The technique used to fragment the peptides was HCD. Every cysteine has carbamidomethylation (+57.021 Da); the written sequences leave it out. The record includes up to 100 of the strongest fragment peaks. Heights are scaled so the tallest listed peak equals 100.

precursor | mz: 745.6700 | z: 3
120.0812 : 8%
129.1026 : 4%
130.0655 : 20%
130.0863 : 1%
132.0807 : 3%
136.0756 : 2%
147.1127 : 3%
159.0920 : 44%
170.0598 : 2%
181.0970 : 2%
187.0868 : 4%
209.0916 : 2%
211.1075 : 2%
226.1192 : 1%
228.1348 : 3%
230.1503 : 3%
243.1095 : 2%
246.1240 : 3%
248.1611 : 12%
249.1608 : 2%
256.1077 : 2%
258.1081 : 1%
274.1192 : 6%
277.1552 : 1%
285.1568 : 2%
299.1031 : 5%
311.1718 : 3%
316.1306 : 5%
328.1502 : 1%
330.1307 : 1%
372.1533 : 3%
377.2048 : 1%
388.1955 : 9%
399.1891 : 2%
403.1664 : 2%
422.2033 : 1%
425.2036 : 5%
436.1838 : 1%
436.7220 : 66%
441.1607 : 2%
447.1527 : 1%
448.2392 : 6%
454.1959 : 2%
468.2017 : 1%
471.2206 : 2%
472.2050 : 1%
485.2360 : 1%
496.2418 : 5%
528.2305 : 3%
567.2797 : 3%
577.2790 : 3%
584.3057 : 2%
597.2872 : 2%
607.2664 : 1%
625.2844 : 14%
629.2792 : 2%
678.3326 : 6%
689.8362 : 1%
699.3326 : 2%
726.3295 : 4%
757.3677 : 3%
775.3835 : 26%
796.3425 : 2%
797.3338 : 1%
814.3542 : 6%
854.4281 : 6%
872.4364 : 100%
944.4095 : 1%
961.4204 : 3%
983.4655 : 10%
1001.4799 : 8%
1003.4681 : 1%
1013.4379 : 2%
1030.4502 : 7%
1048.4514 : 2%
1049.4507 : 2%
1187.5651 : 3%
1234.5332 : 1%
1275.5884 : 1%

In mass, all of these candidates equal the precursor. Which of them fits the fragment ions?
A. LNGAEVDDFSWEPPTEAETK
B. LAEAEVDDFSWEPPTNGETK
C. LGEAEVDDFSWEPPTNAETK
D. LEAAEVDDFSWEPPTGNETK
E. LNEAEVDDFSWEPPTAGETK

A
Matched b and y ion counts: 21 for A, 4 for B, 4 for C, 5 for D and 4 for E.

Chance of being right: 99%
Annotation:
* 120.0812 = immonium F
* 129.1026 = y1-H2O
* 130.0863 = y1-NH3
* 147.1127 = y1
* 159.0920 = immonium W
* 211.1075 = b2-NH3
* 228.1348 = b2
* 230.1503 = y2-H2O
* 243.1095 = int. NGA
* 246.1240 = int. SW-CO
* 248.1611 = y2
* 256.1077 = int. SW-H2O
* 258.1081 = int. GAE
* 274.1192 = int. SW
* 285.1568 = b3
* 316.1306 = int. WE
* 328.1502 = int. PTE
* 330.1307 = int. VDD
* 372.1533 = int. NGAE
* 377.2048 = y3
* 388.1955 = y7^2
* 399.1891 = int. PTEA
* 425.2036 = int. EPPT
* 436.7220 = y8^2
* 448.2392 = y4
* 468.2017 = b5-NH3
* 485.2360 = b5
* 496.2418 = int. PPTEA
* 528.2305 = int. PTEAE
* 567.2797 = b6-NH3
* 577.2790 = y5
* 584.3057 = b6
* 625.2844 = int. PPTEAE
* 629.2792 = y11-NH3^2
* 678.3326 = y6
* 699.3326 = b7
* 757.3677 = y7-H2O
* 775.3835 = y7
* 796.3425 = b8-H2O
* 797.3338 = b8-NH3
* 814.3542 = b8
* 854.4281 = y8-H2O
* 872.4364 = y8
* 944.4095 = b9-NH3
* 961.4204 = b9
* 983.4655 = y9-H2O
* 1001.4799 = y9
* 1030.4502 = b10-H2O
* 1048.4514 = b10
* 1049.4507 = b10 13C
* 1187.5651 = y10
* 1234.5332 = b11